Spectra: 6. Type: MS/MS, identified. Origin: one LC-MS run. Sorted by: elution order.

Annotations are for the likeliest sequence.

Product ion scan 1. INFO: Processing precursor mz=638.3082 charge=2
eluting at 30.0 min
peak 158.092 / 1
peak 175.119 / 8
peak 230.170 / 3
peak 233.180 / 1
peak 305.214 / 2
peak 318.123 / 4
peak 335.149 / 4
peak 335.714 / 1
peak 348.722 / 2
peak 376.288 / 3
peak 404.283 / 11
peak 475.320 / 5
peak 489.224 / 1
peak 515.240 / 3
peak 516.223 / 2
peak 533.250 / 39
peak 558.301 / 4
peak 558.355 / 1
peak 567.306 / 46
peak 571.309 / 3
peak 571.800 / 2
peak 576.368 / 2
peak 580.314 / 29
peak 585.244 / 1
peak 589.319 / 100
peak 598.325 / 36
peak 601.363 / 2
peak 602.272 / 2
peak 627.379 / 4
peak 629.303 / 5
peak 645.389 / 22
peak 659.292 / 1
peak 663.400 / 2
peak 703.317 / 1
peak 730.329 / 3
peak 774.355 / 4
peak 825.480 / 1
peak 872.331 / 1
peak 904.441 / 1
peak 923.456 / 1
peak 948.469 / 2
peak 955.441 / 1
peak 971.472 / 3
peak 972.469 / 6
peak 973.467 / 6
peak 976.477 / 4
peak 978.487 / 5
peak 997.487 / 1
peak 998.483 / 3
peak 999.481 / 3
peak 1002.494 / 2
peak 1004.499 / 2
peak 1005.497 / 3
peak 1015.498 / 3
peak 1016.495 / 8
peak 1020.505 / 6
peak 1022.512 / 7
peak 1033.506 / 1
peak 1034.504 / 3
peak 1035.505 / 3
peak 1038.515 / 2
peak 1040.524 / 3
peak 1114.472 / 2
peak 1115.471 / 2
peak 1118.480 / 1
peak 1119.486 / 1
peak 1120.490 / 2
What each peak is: 589.32 -> precursor-H3PO4^2 | 533.25 -> y4 | 645.39 -> b4-H3PO4 | 404.28 -> b1 | 175.12 -> y1 | 629.30 -> precursor-H2O^2 | 475.32 -> b2 | 335.15 -> y2 | 774.36 -> y7-H3PO4 | 318.12 -> y2-NH3 | 376.29 -> a1 | 515.24 -> y4-H2O | 516.22 -> y4-NH3 | 576.37 -> b3 | 305.21 -> tag ion | 602.27 -> y5-H3PO4 | 158.09 -> y1-NH3 | 872.33 -> y7 | 703.32 -> y6-H3PO4 | 923.46 -> b6-H2O | 558.36 -> b3-H2O
Suggested sequence: [TMTpro]-VATS[Phospho]PTC[Carbamidomethyl]R (99%)
Modified residues: a TMTpro tag on the N-terminus, phosphorylation on S4 and carbamidomethylation on C7
Cleavages seen: 6 of 7
Source protein: Protein inturned (INTU, Q9ULD6)
Precursor neutral mass: 1274.602 Da
Order not fixed by the main ion series: P5-T6

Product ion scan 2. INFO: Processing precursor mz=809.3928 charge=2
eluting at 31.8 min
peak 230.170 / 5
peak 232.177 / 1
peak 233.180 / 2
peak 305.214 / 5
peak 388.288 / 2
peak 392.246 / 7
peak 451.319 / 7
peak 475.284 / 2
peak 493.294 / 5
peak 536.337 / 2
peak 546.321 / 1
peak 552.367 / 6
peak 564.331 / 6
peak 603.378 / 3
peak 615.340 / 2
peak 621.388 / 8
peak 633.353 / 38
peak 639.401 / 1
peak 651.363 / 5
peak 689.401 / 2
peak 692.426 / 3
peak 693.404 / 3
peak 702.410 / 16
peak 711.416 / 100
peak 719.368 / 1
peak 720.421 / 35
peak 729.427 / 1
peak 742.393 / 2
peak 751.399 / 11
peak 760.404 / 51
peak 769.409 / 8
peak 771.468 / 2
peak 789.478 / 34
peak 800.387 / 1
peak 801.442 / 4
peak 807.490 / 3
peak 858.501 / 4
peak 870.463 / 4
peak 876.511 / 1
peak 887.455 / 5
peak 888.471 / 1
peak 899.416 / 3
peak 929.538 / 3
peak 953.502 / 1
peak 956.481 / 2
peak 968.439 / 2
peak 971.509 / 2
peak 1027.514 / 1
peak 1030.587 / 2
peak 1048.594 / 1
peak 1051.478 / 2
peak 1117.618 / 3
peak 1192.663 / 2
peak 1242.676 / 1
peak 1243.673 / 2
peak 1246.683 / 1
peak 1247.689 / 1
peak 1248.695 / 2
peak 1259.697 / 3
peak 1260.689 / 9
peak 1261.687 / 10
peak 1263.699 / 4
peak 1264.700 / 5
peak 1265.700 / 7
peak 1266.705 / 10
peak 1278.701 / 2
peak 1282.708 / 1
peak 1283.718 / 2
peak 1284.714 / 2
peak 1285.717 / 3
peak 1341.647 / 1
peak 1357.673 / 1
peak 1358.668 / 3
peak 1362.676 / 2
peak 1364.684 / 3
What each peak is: 760.40 -> precursor-H3PO4^2 | 633.35 -> b4-H3PO4 | 789.48 -> y5-H3PO4 | 621.39 -> y3-H3PO4 | 392.25 -> b1 | 451.32 -> y1 | 552.37 -> y2 | 564.33 -> b3 | 305.21 -> tag ion | 493.29 -> b2 | 887.46 -> y5 | 801.44 -> b6-H3PO4 | 899.42 -> b6 | 692.43 -> y4-H3PO4 | 968.44 -> b7-H3PO4 | 475.28 -> b2-H2O | 536.34 -> a3 | 956.48 -> y6-H3PO4 | 719.37 -> y3 | 1027.51 -> y7-H3PO4 | 546.32 -> b3-H2O | 800.39 -> precursor-H2O^2
Suggested sequence: [TMTpro]-STAS[Phospho]PAS[Phospho]TK[TMTpro] (95%)
Modified residues: a TMTpro tag on the N-terminus, phosphorylation on S4, phosphorylation on S7 and a TMTpro tag on K9
Cleavages seen: 7 of 8
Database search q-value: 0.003
Source protein: MYND-type zinc finger-containing chromatin reader ZMYND8 (ZMYND8, Q9ULU4)
Precursor neutral mass: 1616.771 Da
Order not fixed by the main ion series: P5-A6

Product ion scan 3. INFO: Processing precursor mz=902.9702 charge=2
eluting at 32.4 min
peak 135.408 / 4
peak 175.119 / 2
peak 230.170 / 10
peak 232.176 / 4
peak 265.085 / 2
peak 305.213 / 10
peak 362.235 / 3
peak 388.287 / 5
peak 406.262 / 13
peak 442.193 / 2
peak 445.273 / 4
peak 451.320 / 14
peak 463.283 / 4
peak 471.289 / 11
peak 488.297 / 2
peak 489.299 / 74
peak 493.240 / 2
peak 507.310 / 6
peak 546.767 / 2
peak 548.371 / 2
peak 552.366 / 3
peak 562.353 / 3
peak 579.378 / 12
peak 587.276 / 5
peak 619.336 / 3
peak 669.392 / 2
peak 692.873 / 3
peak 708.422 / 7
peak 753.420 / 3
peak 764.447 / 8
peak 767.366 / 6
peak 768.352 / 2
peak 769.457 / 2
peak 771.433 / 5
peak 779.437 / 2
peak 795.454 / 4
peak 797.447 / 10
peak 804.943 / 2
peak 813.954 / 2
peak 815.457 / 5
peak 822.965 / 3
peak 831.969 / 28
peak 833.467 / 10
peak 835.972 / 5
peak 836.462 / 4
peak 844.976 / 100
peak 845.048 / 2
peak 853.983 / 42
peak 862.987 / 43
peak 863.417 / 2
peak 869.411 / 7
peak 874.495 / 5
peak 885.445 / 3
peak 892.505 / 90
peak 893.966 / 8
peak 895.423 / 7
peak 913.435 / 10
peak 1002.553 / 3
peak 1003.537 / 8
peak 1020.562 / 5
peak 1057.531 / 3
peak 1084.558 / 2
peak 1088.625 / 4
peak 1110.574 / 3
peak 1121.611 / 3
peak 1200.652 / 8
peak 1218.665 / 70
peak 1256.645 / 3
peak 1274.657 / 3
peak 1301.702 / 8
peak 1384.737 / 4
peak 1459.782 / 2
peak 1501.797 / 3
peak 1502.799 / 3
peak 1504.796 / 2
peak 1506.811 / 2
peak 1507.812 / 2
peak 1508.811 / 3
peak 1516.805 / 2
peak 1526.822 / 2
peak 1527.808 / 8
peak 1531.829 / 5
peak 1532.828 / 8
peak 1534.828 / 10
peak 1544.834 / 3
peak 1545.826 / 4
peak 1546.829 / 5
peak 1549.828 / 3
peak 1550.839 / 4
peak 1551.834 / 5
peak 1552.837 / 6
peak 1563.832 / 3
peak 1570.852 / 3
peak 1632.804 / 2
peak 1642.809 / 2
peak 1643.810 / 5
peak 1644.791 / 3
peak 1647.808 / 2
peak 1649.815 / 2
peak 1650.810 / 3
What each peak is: 892.51 -> y5 | 489.30 -> b2-H3PO4 | 1218.67 -> y8 | 853.98 -> precursor-H3PO4^2 | 451.32 -> y1 | 406.26 -> b1 | 579.38 -> y2 | 305.21 -> tag ion | 913.44 -> b5 | 1301.70 -> y9-H3PO4 | 1003.54 -> y6-NH3 | 1200.65 -> y8-H2O | 893.97 -> precursor-H2O^2 | 895.42 -> b5-H2O | 708.42 -> y3 | 767.37 -> b4-H2O | 587.28 -> b2 | 1020.56 -> y6 | 815.46 -> b5-H3PO4 | 874.50 -> y5-H2O | 795.45 -> y4 | 1002.55 -> y6-H2O | 562.35 -> y2-NH3 | 885.45 -> a5 | 1121.61 -> y7 | 1256.65 -> b9-H3PO4 | 442.19 -> int QPSE
Suggested sequence: [TMTpro]-TT[Phospho]PTQPSEQK[TMTpro] (99%)
Modified residues: a TMTpro tag on the N-terminus, phosphorylation on T2 and a TMTpro tag on K10
Cleavages seen: 9 of 9
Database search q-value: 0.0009
Source protein: SR-related and CTD-associated factor 4 (SCAF4, O95104)
Precursor neutral mass: 1803.926 Da
Order not fixed by the main ion series: none

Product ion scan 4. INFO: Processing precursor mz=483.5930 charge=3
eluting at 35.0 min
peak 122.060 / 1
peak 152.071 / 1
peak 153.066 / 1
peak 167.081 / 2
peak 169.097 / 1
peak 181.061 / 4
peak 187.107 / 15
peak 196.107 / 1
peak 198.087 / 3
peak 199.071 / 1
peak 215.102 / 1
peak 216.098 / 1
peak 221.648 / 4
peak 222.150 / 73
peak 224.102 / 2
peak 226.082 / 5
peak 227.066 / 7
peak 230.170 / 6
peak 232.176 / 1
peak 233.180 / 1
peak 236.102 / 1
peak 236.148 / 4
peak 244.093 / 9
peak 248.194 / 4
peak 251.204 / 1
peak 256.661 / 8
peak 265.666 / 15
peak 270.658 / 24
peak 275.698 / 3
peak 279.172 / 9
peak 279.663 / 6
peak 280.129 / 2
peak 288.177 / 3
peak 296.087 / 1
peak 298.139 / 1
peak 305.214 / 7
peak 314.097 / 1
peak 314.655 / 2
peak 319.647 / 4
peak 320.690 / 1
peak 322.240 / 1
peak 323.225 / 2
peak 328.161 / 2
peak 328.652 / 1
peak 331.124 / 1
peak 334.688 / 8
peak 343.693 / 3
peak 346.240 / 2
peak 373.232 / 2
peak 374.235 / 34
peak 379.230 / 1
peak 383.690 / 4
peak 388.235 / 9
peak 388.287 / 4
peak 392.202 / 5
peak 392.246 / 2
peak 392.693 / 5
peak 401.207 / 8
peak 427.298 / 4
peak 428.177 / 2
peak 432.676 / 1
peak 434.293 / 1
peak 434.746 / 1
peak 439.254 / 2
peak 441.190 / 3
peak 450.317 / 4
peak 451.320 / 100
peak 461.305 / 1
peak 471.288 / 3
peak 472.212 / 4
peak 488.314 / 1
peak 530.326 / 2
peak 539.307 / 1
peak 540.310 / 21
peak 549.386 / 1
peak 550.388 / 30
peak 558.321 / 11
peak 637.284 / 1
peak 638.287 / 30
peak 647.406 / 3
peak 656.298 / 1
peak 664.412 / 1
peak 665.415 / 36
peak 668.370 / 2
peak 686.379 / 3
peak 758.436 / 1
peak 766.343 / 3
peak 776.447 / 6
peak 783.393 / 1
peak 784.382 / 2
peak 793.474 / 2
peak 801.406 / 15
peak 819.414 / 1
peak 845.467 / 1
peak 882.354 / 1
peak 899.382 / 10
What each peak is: 451.32 -> y1 | 665.42 -> y3 | 638.29 -> b3-H2O | 550.39 -> y2 | 801.41 -> b5-H3PO4 | 187.11 -> int DV-CO | 558.32 -> b3-H3PO4 | 899.38 -> b5 | 244.09 -> int QD | 388.24 -> y4-H2O^2 | 305.21 -> tag ion | 776.45 -> y4-NH3 | 472.21 -> b1 | 686.38 -> b4-H3PO4 | 198.09 -> int SQ-H2O | 766.34 -> b4-H2O | 471.29 -> b2-H3PO4 | 647.41 -> y3-H2O | 275.70 -> y2^2 | 428.18 -> int PSQD | 793.47 -> y4 | 656.30 -> b3 | 216.10 -> int SQ | 331.12 -> int SQD | 882.35 -> b5-NH3 | 215.10 -> int DV | 434.29 -> y1-NH3
Suggested sequence: [TMTpro]-S[Phospho]PSQDVK[TMTpro] (99%)
Modified residues: a TMTpro tag on the N-terminus, phosphorylation on S1 and a TMTpro tag on K7
Cleavages seen: 5 of 6
Precursor neutral mass: 1447.757 Da
Order not fixed by the main ion series: P2-S3

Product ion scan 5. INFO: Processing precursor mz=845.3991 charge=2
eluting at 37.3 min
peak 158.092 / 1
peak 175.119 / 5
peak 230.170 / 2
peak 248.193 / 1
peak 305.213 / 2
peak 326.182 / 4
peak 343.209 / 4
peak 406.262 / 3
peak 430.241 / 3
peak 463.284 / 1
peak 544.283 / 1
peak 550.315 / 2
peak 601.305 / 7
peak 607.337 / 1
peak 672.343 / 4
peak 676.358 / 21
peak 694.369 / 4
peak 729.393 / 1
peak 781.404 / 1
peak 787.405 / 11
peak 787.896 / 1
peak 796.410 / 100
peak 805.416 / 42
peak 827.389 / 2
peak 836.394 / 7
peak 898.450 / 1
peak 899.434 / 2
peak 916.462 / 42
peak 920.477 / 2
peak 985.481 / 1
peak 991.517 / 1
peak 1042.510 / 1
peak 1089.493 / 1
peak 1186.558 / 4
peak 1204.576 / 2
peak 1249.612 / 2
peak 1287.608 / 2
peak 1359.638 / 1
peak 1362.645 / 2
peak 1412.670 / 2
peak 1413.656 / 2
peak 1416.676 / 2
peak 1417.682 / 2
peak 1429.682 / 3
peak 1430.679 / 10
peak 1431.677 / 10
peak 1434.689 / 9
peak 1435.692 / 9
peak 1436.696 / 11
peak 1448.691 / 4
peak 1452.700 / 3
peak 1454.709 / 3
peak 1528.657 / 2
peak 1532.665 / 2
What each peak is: 796.41 -> precursor-H3PO4^2 | 916.46 -> y9 | 676.36 -> b5-H3PO4 | 836.39 -> precursor-H2O^2 | 601.31 -> y6 | 175.12 -> y1 | 1186.56 -> y13-H3PO4 | 672.34 -> y7 | 326.18 -> y3-NH3 | 343.21 -> y3 | 406.26 -> b1 | 430.24 -> y4 | 305.21 -> tag ion | 899.43 -> y9-NH3 | 1249.61 -> b11-H3PO4 | 550.32 -> b3 | 920.48 -> b7-H3PO4 | 985.48 -> y10-H3PO4 | 1042.51 -> y11-H3PO4 | 898.45 -> y9-H2O | 158.09 -> y1-NH3 | 544.28 -> y5 | 607.34 -> b4 | 991.52 -> b8-H3PO4 | 463.28 -> b2 | 1089.49 -> b8
Suggested sequence: [TMTpro]-TGSGS[Phospho]PFAGNSPAR (99%)
Modified residues: a TMTpro tag on the N-terminus and phosphorylation on S5
Cleavages seen: 11 of 13
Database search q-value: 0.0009
Source protein: Zinc finger CCCH domain-containing protein 4 (ZC3H4, Q9UPT8)
Precursor neutral mass: 1688.784 Da
Order not fixed by the main ion series: P6-F7, P12-A13

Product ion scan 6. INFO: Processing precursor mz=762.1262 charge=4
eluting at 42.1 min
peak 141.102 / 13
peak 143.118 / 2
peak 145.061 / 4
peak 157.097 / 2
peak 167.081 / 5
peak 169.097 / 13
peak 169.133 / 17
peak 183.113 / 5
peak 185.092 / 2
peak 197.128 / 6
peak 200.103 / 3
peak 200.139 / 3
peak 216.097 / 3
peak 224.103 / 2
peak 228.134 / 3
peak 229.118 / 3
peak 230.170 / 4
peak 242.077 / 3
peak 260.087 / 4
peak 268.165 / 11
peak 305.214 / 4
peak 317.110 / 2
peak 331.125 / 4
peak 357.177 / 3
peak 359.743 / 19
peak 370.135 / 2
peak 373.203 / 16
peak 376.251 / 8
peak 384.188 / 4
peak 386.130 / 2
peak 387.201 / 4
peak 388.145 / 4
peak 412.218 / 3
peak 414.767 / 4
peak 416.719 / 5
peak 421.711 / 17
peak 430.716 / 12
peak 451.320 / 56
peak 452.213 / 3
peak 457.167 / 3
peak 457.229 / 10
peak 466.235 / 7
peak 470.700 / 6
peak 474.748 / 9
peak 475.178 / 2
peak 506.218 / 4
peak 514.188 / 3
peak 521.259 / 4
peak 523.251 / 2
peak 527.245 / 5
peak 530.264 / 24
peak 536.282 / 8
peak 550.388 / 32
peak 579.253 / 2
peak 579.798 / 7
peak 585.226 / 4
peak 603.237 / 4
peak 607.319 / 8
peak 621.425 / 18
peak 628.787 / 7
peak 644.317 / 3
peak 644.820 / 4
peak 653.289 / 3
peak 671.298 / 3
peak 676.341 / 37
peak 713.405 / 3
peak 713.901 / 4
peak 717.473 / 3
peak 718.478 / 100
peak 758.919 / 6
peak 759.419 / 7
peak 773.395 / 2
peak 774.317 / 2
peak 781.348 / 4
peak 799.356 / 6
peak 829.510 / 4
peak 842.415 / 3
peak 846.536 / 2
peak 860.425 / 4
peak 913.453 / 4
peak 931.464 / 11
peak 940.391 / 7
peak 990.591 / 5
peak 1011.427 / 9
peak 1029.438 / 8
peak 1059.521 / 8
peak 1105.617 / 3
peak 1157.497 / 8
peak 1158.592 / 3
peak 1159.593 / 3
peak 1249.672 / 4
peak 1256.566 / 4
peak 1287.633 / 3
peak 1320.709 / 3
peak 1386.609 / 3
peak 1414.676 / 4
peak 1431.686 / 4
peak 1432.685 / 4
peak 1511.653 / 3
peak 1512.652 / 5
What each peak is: 718.48 -> y4 | 451.32 -> y1 | 676.34 -> b4-H3PO4 | 550.39 -> y2 | 359.74 -> y4^2 | 621.43 -> y3 | 169.13 -> int PV-CO | 169.10 -> int PA | 141.10 -> int PA-CO | 931.46 -> b7-H3PO4 | 268.17 -> int PVA | 1011.43 -> b7-H2O | 536.28 -> b2 | 1059.52 -> b8-H3PO4 | 607.32 -> b3 | 1029.44 -> b7 | 1157.50 -> b8 | 376.25 -> b1 | 940.39 -> b6-H2O | 759.42 -> y13^2 isotope | 197.13 -> int PV | 758.92 -> y13^2 | 990.59 -> y7 | 527.25 -> int PVAGSD | 167.08 -> int PS-H2O | 1512.65 -> b12-H2O isotope | 829.51 -> y5-NH3 | 1256.57 -> b9 | 1249.67 -> y10 | 388.15 -> int DGSQ | 331.13 -> int AGSD | 1432.69 -> b12-H3PO4 isotope | 384.19 -> int PSAQ | 145.06 -> int GS | 860.43 -> b6-H3PO4 | 1431.69 -> b12-H3PO4 | 305.21 -> tag ion | 260.09 -> int GSD | 1511.65 -> b12-H2O | 1287.63 -> b10-H3PO4 | 242.08 -> int GSD-H2O | 1159.59 -> b9-H3PO4 isotope | 229.12 -> int VE | 228.13 -> int QV | 200.14 -> int QV-CO | 357.18 -> int QVE | 1320.71 -> y11 | 200.10 -> int AQ | 1158.59 -> b9-H3PO4 | 412.22 -> int PVAGS | 1105.62 -> y8 | 216.10 -> int SQ | 774.32 -> b4 | 157.10 -> int PS-CO | 185.09 -> int PS | 317.11 -> int GSDG | 846.54 -> y5 | 773.40 -> b5-H3PO4
Suggested sequence: [TMTpro]-AC[Carbamidomethyl]AS[Phospho]PSAQVEGSPVAGSDGSQPAVK[TMTpro] (99%)
Modified residues: a TMTpro tag on the N-terminus, carbamidomethylation on C2, phosphorylation on S4 and a TMTpro tag on K25
Cleavages seen: 17 of 24
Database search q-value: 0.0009
Source protein: Leucine-rich repeat and WD repeat-containing protein 1 (LRWD1, Q9UFC0)
Precursor neutral mass: 3044.476 Da
Order not fixed by the main ion series: P5-A7, E10-S12, P13-V14, G16-S17, G19-S20

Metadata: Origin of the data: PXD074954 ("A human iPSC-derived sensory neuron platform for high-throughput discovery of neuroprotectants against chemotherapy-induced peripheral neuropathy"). Sample organism: Homo sapiens. The study builds a human iPSC-derived sensory neuron model of paclitaxel-induced axon degeneration and screens kinase inhibitors for neuroprotection, identifying STE20 kinases (MAP4K4, MINK1, TNIK) as targets. This dataset holds the 24 high-pH reversed-phase fractions of one TMTpro 18plex phosphoproteome multiplex, in which the compared conditions are mixed within each run. SDS lysis, reduction/alkylation, methanol/chloroform precipitation, Lys-C/trypsin digestion, Fe-NTA phosphopeptide enrichment, TMTpro 18plex labelling, high-pH reversed-phase fractionation into 24 fractions, LC-MS/MS on Orbitrap Ascend. Experimental condition: run type: fraction series; extract: Fe-NTA phosphopeptide enrichment; fraction: 2. The proteins were cleaved with trypsin. Spectra from Orbitrap Ascend, fragmentation method HCD.